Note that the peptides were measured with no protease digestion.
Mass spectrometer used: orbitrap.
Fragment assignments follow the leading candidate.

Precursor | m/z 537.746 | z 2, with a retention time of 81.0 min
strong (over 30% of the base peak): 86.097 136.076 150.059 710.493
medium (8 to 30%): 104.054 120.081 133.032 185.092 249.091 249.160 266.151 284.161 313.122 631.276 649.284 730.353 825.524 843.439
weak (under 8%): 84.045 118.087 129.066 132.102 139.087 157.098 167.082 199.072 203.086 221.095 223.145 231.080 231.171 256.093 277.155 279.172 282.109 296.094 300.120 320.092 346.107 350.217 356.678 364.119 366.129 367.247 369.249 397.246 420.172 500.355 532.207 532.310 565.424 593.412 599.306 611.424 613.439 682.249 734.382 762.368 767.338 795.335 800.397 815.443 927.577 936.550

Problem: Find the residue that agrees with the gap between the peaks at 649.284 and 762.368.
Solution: Observed difference: 113.084. Matching residue: leucine or isoleucine (L/I). Residue mass: 113.084.

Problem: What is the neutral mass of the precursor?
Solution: 1073.477 Da, the result of (m/z minus 1.00728) times 2.

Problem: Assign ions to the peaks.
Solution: immonium L/I at 86.097, immonium M at 104.054, immonium Y at 136.076, y1 at 150.059, internal PSV-H2O at 266.151, internal SDP-H2O at 282.109, internal PSV at 284.161, internal SDP at 300.120, y2 at 313.122, b3 at 366.129, internal PSVL at 397.246, b5-H2O at 532.207, b6-H2O at 631.276, b6 at 649.284, b7 at 762.368

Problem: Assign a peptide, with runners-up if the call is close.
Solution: YSDPSVLYM (probable, 95%)

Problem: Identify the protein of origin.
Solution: Histone deacetylase 4 (HDAC4, P56524), residues 852 to 860.

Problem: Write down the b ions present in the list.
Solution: b3, b6 and b7.

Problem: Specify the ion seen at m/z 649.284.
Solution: The peak at m/z 649.284 is b6: the first 6 residues (YSDPSV), charge 1+.